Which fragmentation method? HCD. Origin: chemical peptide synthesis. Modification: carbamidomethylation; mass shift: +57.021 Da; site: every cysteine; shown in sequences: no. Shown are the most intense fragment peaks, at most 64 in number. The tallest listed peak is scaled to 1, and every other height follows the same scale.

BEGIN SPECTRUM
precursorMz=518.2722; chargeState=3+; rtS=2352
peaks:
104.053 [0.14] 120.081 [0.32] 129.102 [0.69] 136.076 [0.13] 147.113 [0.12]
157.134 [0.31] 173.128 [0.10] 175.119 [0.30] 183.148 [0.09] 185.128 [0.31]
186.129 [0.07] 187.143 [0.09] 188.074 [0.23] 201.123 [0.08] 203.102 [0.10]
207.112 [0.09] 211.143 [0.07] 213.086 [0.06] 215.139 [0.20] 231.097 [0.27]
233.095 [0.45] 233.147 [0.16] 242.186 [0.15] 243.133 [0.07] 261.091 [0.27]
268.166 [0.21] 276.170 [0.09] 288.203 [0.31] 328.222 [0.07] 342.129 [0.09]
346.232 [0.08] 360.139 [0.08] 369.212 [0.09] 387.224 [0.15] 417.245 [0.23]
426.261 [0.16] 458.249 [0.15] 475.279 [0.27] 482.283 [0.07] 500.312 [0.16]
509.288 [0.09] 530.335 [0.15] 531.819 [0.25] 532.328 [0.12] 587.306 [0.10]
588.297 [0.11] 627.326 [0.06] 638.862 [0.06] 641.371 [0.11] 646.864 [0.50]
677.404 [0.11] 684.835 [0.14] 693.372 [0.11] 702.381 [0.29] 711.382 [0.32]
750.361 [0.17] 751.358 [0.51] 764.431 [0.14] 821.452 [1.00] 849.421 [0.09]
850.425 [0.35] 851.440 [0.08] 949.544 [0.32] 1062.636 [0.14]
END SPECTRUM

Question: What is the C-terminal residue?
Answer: Arginine, written R.

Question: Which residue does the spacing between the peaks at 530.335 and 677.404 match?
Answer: The peaks are 147.069 apart, matching phenylalanine (F) with residue mass 147.068.

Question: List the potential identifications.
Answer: METELKGSFIELR (confidence 99%)

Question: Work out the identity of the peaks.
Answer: 821.452 is y7 | 646.864 is y11++ | 233.095 is a2 | 120.081 is imm. F | 949.544 is y8 | 711.382 is y12++ | 288.203 is y2 | 175.119 is y1 | 702.381 is y12-H2O++ | 475.279 is y8++ | 231.097 is internal ET | 261.091 is b2 | 531.819 is y9++ | 417.245 is y3 | 215.139 is internal EL-CO | 242.186 is internal LK | 530.335 is y4 | 1062.636 is y9 | 764.431 is y6 | 104.053 is imm. M | 677.404 is y5 | 203.102 is internal ET-CO | 342.129 is internal ETE-H2O | 360.139 is internal ETE | 243.133 is internal EL | 213.086 is internal ET-H2O

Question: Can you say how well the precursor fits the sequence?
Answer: A theoretical m/z of 518.2728 puts the error at -1.2 ppm.

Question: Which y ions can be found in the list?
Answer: y1, y2, y3, y4, y5, y6, y7, y8, y9, y11 and y12.

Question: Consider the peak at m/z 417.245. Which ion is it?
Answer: The annotation at m/z 417.245 is y3, which stands for the last 3 residues (ELR), charge 1+.

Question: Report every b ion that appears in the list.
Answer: b2.